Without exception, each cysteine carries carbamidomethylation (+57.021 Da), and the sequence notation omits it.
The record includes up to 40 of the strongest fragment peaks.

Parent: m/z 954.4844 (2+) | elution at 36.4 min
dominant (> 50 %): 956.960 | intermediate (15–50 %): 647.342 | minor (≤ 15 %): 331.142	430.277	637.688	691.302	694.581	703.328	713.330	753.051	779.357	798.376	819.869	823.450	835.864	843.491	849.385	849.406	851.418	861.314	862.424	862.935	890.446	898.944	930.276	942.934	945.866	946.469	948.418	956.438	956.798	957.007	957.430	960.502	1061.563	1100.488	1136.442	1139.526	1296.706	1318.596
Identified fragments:
y6: 647.342
y8: 849.406
y16++: 862.424
b9: 960.502
Proposed peptide: IAPEEHAVLVSDPPLSPH [leaning]
Neutral mass: 1906.954 Da

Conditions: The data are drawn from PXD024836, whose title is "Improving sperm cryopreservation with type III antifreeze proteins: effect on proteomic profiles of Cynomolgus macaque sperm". Experimental condition: organism: Macaca fascicularis; material: sperm. Enzyme: trypsin. What were the spectra measured on? timsTOF Pro.